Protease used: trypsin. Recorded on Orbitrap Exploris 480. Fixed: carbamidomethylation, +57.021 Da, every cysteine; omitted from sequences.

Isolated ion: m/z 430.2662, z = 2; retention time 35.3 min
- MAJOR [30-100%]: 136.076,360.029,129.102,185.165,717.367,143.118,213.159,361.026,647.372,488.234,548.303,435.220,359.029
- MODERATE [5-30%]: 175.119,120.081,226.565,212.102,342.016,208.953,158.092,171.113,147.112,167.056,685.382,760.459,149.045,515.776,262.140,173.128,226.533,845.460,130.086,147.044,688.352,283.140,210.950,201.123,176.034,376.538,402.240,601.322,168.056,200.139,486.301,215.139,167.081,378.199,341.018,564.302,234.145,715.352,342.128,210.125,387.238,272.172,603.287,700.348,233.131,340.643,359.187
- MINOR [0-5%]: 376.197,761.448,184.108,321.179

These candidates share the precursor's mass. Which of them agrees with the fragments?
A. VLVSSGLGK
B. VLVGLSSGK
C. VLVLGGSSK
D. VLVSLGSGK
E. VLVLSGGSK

VLVLGGSSK, labeled C. How many b and y ions match? 6 for A, 6 for B, 9 for C, 5 for D and 7 for E.

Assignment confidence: 99%
Ions assigned: y1-18 (129.10); y1-17 (130.09); y1 (147.11); a2 (185.17); b2 (213.16); y2 (234.15); y3 (321.18); y4 (378.20); y5 (435.22); y6 (548.30); y7 (647.37); y8 (760.46)